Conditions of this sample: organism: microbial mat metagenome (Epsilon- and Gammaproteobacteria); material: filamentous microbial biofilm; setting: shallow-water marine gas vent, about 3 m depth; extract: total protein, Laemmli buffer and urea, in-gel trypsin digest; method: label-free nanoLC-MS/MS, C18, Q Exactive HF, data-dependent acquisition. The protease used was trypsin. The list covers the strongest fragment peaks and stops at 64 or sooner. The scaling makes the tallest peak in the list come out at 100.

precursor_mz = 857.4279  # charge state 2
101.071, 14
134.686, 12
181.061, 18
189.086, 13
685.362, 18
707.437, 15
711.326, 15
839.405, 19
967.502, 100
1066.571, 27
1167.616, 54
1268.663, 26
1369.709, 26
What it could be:
  DNQSTTVTGVEMFRK as its M+1 isotope, 85%
  something unlisted, 15%
PTMs: none
Molecular formula: C71H117N21O26S
Theoretical neutral mass: 1711.8199 Da
Explained intensity: 66%
Bond coverage: 4 of 14
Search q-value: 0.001
Observed mass: 1712.841 Da (M+1 peak)
Order taken from the database: D1-S4, T8-K15
Peak identities:
m/z 101.071: imm Q
m/z 189.086: internal ST
m/z 967.502: y8
m/z 1066.571: y9
m/z 1167.616: y10
m/z 1268.663: y11